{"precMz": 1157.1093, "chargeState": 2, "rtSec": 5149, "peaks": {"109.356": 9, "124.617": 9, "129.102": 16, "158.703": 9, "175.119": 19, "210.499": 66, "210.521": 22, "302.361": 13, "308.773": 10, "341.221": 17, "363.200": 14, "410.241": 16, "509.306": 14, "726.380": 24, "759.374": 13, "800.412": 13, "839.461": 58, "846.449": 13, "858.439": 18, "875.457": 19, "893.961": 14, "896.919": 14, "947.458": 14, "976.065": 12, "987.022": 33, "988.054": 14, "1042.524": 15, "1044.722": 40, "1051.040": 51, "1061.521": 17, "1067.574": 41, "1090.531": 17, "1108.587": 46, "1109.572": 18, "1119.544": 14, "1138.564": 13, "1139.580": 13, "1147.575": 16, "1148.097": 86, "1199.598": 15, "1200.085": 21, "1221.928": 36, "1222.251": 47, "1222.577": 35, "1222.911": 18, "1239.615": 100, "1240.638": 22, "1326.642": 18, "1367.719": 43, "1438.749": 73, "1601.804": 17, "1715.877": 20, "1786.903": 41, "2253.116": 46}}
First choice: VIQSVANYAKGDLDISYITSR, probability 99%
Molecular formula: C102H165N27O34 | Theoretical neutral mass: 2312.2012 Da | Precursor error: +1.2 ppm | Intensity explained: 55% | Backbone bonds with an ion: 13 of 20 | Neutral mass: 2312.204 Da
Identified fragments: y11 1239.615; precursor-H2O^2 1148.097; y13 1438.749; y7 839.461; y19^2 1051.040; y12 1367.719; y16 1786.903; y9 1067.574; y11-NH3 1222.577; y18^2 987.022; y6 726.380; y15 1715.877; y1 175.119; b8 875.457; y15^2 858.439; b3 341.221; b20-NH3^2 1061.521; y14 1601.804; b4-H2O 410.241; y19-NH3^2 1042.524; b5-H2O 509.306; y3 363.200; y16^2 893.961

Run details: This one is from Homo sapiens. Sample details: material: cultured breast cancer cells. enzyme=trypsin. Fragmentation by HCD.